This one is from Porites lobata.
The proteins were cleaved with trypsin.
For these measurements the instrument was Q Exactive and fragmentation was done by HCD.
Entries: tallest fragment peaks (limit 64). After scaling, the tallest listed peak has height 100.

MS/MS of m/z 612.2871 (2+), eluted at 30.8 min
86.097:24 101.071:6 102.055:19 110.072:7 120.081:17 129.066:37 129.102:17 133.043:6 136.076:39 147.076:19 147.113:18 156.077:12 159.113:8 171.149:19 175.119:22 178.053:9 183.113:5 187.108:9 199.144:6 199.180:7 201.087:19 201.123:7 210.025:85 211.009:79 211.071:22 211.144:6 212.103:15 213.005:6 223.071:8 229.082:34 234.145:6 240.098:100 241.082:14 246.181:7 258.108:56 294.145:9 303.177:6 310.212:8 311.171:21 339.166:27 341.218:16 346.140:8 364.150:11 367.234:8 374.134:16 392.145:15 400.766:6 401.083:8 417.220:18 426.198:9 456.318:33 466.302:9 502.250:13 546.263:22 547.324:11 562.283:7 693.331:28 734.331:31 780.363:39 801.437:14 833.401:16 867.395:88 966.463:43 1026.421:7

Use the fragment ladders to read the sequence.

From precursor m/z 612.2871 and charge 2+, the neutral mass comes to 1222.560 Da.

Starting from water plus a proton (19.018), the y series reads from the C-terminus:
y1 175.119: +156.101 = R
y2 303.177: +128.058 = Q
y3 417.220: +114.043 = N
y4 546.263: +129.043 = E
y5 693.331: +147.068 = F
y6 780.363: +87.032 = S
y7 867.395: +87.032 = S
y8 966.463: +99.068 = V
Between the last y ion and the whole peptide (MH+): 257.10 = a gap consistent with A + W, or E + Q

Reading, N- to C-terminus: {257.10}VSSFENQR (unresolved stretches are given as masses).

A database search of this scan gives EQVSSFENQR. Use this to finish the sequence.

The gap of 257.10 is EQ, calculated 257.101.
Calculated mass 1222.558 Da; observed 1222.560 Da.

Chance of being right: 0.99
Labelled peaks: 101.071 is immonium Q; 102.055 is a1; 120.081 is immonium F; 175.119 is y1; 240.098 is b2-H2O; 241.082 is b2-NH3; 258.108 is b2; 303.177 is y2; 339.166 is b3-H2O; 346.140 is internal SFE-H2O; 364.150 is internal SFE; 417.220 is y3; 426.198 is b4-H2O; 546.263 is y4; 693.331 is y5; 780.363 is y6; 867.395 is y7; 966.463 is y8